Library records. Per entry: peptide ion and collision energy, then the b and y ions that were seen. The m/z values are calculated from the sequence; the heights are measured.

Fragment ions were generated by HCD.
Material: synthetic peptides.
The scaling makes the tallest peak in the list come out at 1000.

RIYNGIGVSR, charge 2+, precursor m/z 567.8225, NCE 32
175.119,1000 (y1);
262.151,150 (y2);
270.192,70 (b2);
302.664,50 (b5^2+);
387.716,60 (b7^2+);
418.241,160 (y4);
433.256,50 (b3);
547.299,190 (b4);
588.346,220 (y6);
604.320,360 (b5);
702.389,240 (y7);
717.404,360 (b6);
774.426,660 (b7);
865.453,710 (y8);
873.494,490 (b8);
960.526,390 (b9);
978.537,900 (y9)

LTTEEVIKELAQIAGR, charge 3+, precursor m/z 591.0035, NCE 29
175.119,10 (y1);
215.139,170 (b2);
232.140,50 (y2);
303.178,140 (y3);
416.262,150 (y4);
445.229,20 (b4);
457.763,10 (b8^2+);
493.293,120 (y9^2+);
522.285,30 (b9^2+);
544.320,170 (y5);
549.835,120 (y10^2+);
574.272,20 (b5);
599.369,100 (y11^2+);
614.345,10 (b11^2+);
615.357,230 (y6);
663.891,260 (y12^2+);
673.340,40 (b6);
678.374,10 (b12^2+);
728.412,310 (y13^2+);
770.435,50 (b14^2+);
778.936,1000 (y14^2+);
786.424,20 (b7);
829.460,550 (y15^2+);
857.484,190 (y8);
914.519,10 (b8);
985.579,170 (y9);
1043.562,70 (b9);
1098.663,80 (y10);
1156.646,10 (b10);
1197.731,10 (y11);
1227.683,20 (b11)

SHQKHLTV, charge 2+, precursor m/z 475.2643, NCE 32
110.071,130 (immonium H);
118.086,60 (y1);
219.134,440 (y2);
225.098,1000 (b2);
309.659,60 (b5^2+);
353.157,220 (b3);
366.201,290 (b6^2+);
416.725,360 (b7^2+);
431.748,260 (y7^2+);
469.277,150 (y4);
481.252,100 (b4);
597.372,70 (y5);
618.311,40 (b5);
725.430,210 (y6);
731.395,160 (b6)

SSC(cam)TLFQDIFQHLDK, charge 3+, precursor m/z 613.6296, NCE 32
147.113,220 (y1);
175.071,580 (b2);
262.140,320 (y2);
335.102,90 (b3);
375.224,280 (y3);
394.208,110 (y6^2+);
436.150,70 (b4);
450.751,90 (y7^2+);
508.264,60 (y8^2+);
512.283,580 (y4);
549.234,80 (b5);
572.293,160 (y9^2+);
640.341,330 (y5);
645.828,700 (y10^2+);
696.302,30 (b6);
702.370,340 (y11^2+);
752.893,270 (y12^2+);
787.410,1000 (y6);
832.909,210 (y13^2+);
876.425,30 (y14^2+);
900.494,330 (y7);
939.388,30 (b8);
1015.521,730 (y8);
1143.579,310 (y9);
1290.648,370 (y10);
1403.732,80 (y11);
1504.779,10 (y12)

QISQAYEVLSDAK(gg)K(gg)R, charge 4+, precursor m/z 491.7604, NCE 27
175.119,90 (y1);
242.150,50 (b2);
329.182,40 (b3);
330.201,20 (y3^2+);
349.196,30 (y7^3+);
365.720,140 (y4^2+);
382.219,30 (y8^3+);
417.257,160 (y2);
423.233,150 (y5^2+);
457.241,180 (b4);
466.749,820 (y6^2+);
479.588,40 (y10^3+);
523.291,1000 (y7^2+);
528.278,690 (b5);
572.825,630 (y8^2+);
637.347,600 (y9^2+);
659.395,120 (y3);
691.341,120 (b6);
718.878,170 (y10^2+);
730.432,160 (y4);
754.397,50 (y11^2+);
820.384,160 (b7);
845.459,170 (y5);
919.452,40 (b8);
932.491,380 (y6);
1045.575,110 (y7)

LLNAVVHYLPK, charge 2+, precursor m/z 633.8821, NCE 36
147.113,260 (y1);
227.175,540 (b2);
244.166,1000 (y2);
329.190,40 (y5^2+);
341.218,350 (b3);
357.250,210 (y3);
378.724,20 (y6^2+);
412.255,230 (b4);
428.258,40 (y7^2+);
463.777,80 (y8^2+);
511.324,80 (b5);
520.313,220 (y4);
520.798,90 (y9^2+);
577.340,60 (y10^2+);
610.392,30 (b6);
657.372,420 (y5);
747.451,130 (b7);
756.440,490 (y6);
855.509,230 (y7);
910.515,230 (b8);
926.546,220 (y8);
1023.599,90 (b9);
1040.589,430 (y9);
1153.673,50 (y10)

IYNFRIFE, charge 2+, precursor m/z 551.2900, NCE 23
277.155,340 (b2);
391.198,160 (b3);
413.216,40 (y6^2+);
494.748,60 (y7^2+);
538.266,70 (b4);
564.314,260 (y4);
711.382,260 (y5);
825.425,1000 (y6);
988.489,180 (y7)

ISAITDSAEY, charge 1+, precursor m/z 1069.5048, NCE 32
182.081,50 (y1);
201.123,183 (b2);
272.160,1000 (b3);
311.124,117 (y2);
382.161,50 (y3);
385.245,267 (b4);
469.193,33 (y4);
486.292,150 (b5);
601.319,133 (b6);
685.268,67 (y6);
688.351,133 (b7);
759.388,67 (b8);
888.431,50 (b9)

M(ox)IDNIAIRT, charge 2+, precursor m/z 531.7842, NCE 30
120.066,30 (y1);
261.127,220 (b2);
276.167,250 (y2);
376.154,120 (b3);
389.251,170 (y3);
460.288,610 (y4);
472.255,50 (b8^2+);
490.197,110 (b4);
573.372,170 (y5);
603.281,100 (b5);
674.318,30 (b6);
687.415,320 (y6);
787.402,10 (b7);
802.442,1000 (y7);
915.526,110 (y8)

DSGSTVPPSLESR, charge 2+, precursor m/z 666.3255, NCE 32
175.119,10 (y1);
203.066,30 (b2);
260.088,30 (b3);
262.151,40 (y2);
344.685,20 (y6^2+);
347.120,20 (b4);
393.211,140 (y7^2+);
448.167,20 (b5);
547.236,20 (b6);
591.310,20 (y5);
688.362,60 (y6);
785.415,1000 (y7);
884.484,70 (y8);
985.531,50 (y9)

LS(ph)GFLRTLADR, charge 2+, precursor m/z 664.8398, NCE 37
175.119,1000 (y1);
290.146,40 (y2);
361.183,50 (y3);
366.212,20 (y6^2+);
422.754,30 (y7^2+);
474.267,80 (y4);
496.288,30 (y8^2+);
524.799,120 (y9^2+);
575.315,270 (y5)